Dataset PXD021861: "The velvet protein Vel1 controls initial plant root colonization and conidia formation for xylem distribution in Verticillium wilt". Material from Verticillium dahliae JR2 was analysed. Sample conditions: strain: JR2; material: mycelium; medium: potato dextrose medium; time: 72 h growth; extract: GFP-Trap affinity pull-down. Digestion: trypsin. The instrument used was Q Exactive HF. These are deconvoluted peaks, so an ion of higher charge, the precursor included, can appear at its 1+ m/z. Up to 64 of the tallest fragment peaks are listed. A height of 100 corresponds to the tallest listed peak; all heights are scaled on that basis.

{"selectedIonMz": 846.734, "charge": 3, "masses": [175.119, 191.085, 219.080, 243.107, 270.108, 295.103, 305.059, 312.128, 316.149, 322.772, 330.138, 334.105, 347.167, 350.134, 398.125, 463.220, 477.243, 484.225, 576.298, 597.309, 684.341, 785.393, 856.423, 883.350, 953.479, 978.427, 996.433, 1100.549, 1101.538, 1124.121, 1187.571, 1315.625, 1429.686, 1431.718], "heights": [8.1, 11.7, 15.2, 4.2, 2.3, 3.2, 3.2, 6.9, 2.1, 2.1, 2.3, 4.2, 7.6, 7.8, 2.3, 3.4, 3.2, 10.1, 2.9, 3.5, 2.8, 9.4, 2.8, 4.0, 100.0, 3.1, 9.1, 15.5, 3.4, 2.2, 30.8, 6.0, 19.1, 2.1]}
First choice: M[+15.9949]ADSLSDFLINQSFPATSIHGDR (99%)
Chemical formula: C109H168N30O38S; Theoretical neutral mass: 2537.1857 Da; Share of listed intensity explained: 91%; Precursor neutral mass: 2537.180 Da; Order not fixed by the main ion series: M1-A2, S4-F8, G21-D22
Explained peaks: 175.119 -> y1; 347.167 -> y3; 484.225 -> y4; 597.309 -> y5; 684.341 -> y6; 785.393 -> y7; 856.423 -> y8; 953.479 -> y9; 477.243 -> y9^2; 1100.549 -> y10; 1187.571 -> y11; 1315.625 -> y12; 1429.686 -> y13; 219.080 -> b2; 334.105 -> b3; 883.350 -> b8; 996.433 -> b9; 330.138 -> y3-NH3; 270.108 -> b3-CH4SO; 978.427 -> b9-H2O; 191.085 -> a2; 243.107 -> NQ internal; 316.149 -> DSL internal; 350.134 -> SDF internal; 463.220 -> LSDF internal